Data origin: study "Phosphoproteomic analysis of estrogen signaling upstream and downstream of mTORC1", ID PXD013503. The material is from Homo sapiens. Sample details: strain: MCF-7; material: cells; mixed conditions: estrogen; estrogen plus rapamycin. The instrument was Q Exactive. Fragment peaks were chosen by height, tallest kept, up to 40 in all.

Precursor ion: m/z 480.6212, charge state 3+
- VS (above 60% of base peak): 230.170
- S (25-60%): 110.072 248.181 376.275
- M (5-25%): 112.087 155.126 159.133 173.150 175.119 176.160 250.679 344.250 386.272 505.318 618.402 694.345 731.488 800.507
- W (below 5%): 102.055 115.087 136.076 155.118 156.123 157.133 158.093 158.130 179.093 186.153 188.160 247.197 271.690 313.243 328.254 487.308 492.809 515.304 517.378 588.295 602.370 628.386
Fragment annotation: 376.275: y1 +K[TMT6plex], 505.318: y2 +E, 618.402: y3 +L, 731.488: y4 +I, 386.272: b1 +[TMT6plex]-R, 271.690: b2(2+) +R, 487.308: y2-H2O, 800.507: y5-H3PO4, 102.055: imm(E), 112.087: imm(R-NH3), 230.170: intact tag
Rank 1: [TMT6plex]-RRS[Phospho]ILEK[TMT6plex]
Est. probability: 99%
Competing matches: none
Molecular formula: C54[13C]8H113N16[15N]2O18P
Share of listed intensity explained: 53%
Backbone bonds with an ion: 6 of 6
Protein: FYVE, RhoGEF and PH domain-containing protein 1 (FGD1, P98174)
Taxon: Homo sapiens
Neutral mass: 1438.842 Da